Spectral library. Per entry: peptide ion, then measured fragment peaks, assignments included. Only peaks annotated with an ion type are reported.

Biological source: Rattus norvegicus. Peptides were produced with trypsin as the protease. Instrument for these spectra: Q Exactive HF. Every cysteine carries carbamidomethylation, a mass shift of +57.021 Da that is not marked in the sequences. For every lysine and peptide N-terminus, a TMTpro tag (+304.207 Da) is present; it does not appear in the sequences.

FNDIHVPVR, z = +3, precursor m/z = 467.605
681.352   100 = b3+
110.071   87 = immonium H
371.240   62 = y3+
607.367   58 = y5+
470.308   43 = y4+
794.436   35 = b4+
175.119   24 = y1+
120.081   21 = immonium F
452.282   15 = b1+
209.139   14 = internal HV-CO
354.214   14 = y3-NH3+
566.326   13 = b2+
305.214   12 = whole tag
720.451   10 = y6+
237.134   10 = internal HV
949.521   10 = y8+
931.495   9 = b5+
251.150   7 = internal IH
169.133   6 = internal VP-CO
197.128   6 = internal VP
766.441   6 = a4+
590.345   6 = y5-NH3+
353.229   3 = y3-H2O+
257.161   3 = y2-NH3+
424.288   3 = a1+
835.475   3 = y7+
158.092   3 = y1-NH3+
350.218   3 = internal IHV
223.155   2 = internal IH-CO
903.499   2 = a5+
664.325   2 = b3-NH3+
274.187   2 = y2+
Probability correct: 0.99

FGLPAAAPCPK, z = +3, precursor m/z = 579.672
548.372   100 = y2+
622.388   94 = b3+
790.477   31 = b5+
805.455   29 = y4+
258.091   24 = internal PC
230.096   24 = internal PC-CO
451.320   20 = y1+
509.304   19 = b2+
861.514   19 = b6+
708.403   17 = y3+
719.441   17 = b4+
594.393   14 = a3+
932.551   12 = b7+
305.214   10 = whole tag
169.097   9 = internal PA
240.134   9 = internal PAA
452.283   7 = b1+
141.102   4 = internal PA-CO
120.081   4 = immonium F
762.483   4 = a5+
833.520   3 = a6+
Probability correct: 0.99